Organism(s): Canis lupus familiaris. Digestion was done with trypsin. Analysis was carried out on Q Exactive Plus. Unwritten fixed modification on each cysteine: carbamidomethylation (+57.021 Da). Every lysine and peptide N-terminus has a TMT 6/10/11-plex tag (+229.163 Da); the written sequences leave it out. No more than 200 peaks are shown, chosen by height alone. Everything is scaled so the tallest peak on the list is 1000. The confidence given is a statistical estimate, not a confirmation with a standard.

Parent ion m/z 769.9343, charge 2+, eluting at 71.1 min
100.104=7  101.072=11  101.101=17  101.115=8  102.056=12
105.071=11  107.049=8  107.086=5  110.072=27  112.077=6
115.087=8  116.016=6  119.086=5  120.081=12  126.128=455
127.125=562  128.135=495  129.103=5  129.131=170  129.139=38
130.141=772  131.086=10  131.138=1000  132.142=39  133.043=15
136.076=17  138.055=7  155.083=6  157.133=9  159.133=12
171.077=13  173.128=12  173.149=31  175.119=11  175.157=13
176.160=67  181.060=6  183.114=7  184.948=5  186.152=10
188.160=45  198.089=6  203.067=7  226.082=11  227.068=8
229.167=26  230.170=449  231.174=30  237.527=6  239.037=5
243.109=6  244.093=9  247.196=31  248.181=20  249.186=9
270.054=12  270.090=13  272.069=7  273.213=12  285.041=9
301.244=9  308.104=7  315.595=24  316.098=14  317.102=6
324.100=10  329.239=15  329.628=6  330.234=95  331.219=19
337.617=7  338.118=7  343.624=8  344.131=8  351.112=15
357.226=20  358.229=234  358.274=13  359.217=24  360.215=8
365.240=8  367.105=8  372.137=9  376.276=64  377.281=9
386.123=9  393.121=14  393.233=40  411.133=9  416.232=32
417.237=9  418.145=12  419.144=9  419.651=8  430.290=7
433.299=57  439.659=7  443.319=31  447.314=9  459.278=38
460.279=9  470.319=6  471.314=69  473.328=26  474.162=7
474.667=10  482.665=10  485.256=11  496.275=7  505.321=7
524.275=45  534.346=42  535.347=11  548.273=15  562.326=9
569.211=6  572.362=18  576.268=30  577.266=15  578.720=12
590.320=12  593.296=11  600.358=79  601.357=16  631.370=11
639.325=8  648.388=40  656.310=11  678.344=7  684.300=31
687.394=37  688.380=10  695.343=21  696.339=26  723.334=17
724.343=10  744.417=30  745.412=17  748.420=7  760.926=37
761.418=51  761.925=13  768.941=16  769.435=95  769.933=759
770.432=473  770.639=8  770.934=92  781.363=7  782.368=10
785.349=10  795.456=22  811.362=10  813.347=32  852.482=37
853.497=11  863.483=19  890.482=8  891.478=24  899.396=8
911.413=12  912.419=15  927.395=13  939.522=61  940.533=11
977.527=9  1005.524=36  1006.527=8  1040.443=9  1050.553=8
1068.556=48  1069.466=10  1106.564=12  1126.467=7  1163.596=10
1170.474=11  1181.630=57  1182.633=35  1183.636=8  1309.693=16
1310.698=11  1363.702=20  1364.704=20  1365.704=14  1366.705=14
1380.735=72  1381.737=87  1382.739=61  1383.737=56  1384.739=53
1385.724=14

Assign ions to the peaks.
376.28 y1, 433.30 y2, 534.35 y3, 648.39 y4, 795.46 y5, 852.48 y6, 939.52 y7, 1068.56 y8, 1181.63 y9, 358.23 b1, 471.31 b2, 600.36 b3, 687.39 b4, 744.42 b5, 891.48 b6, 1005.52 b7, 1106.56 b8, 1163.60 b9, 631.37 y4-NH3, 1050.55 y8-H2O, 330.23 a1, 443.32 a2, 572.36 a3, 863.48 a6, 977.53 a7, 760.93 p-H2O++, 761.42 p-NH3++, 769.93 p++, 101.07 Q immonium, 102.06 E immonium, 120.08 F immonium, 230.17 intact tag, 126.13 tag reporter, 127.13 tag reporter, 128.14 tag reporter, 129.13 tag reporter, 129.14 tag reporter, 130.14 tag reporter, 131.14 tag reporter, 132.14 tag reporter 13C, 231.17 intact tag 13C, 377.28 y1 13C, 535.35 y3 13C, 601.36 b3 13C, 761.93 p-NH3++ 13C, 770.43 p++ 13C, 770.93 p++ 13C2, 940.53 y7 13C, 1006.53 b7 13C, 1182.63 y9 13C, 1183.64 y9 13C2

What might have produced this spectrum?
QIESGFNTGK [almost certain]

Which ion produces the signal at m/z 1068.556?
m/z: 1068.556 | Ion: y8 | Description: the last 8 residues (ESGFNTGK), charge 1+

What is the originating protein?
Ig-like domain-containing protein (A0A8C0Q5S7), residues 132 to 141 (not unique: other genes encoding it, 3).